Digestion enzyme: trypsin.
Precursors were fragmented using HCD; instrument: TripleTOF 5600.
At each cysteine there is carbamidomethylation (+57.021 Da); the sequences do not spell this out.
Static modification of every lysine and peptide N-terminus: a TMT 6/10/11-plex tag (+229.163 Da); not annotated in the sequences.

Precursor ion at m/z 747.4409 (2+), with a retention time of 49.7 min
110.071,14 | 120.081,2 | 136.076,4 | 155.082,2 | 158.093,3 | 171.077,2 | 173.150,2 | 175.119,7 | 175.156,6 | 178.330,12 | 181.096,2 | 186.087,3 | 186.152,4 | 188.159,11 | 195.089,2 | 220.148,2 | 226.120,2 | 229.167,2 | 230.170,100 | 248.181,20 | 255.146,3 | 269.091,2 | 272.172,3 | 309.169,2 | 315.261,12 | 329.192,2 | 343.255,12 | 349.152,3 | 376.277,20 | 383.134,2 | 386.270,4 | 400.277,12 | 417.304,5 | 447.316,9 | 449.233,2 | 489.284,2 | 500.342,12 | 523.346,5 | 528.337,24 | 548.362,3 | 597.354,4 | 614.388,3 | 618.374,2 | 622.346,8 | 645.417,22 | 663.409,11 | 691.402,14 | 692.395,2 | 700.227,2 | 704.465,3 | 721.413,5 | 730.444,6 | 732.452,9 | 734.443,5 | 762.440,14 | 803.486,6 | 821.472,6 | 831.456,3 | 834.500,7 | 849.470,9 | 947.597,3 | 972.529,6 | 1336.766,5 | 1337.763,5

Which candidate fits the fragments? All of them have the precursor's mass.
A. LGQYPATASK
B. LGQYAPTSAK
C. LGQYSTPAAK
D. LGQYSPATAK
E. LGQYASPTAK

E; LGQYASPTAK.

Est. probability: 0.99
Peaks accounted for:
- 136.076: imm Y
- 230.170: intact tag
- 315.261: a1+
- 343.255: b1+
- 349.152: GQY internal
- 376.277: y1+
- 400.277: b2+
- 447.316: y2+
- 500.342: a3+
- 528.337: b3+
- 548.362: y3+
- 645.417: y4+
- 663.409: a4+
- 691.402: b4+
- 732.452: y5+
- 734.443: a5+
- 762.440: b5+
- 803.486: y6+
- 821.472: a6+
- 831.456: b6-H2O+
- 849.470: b6+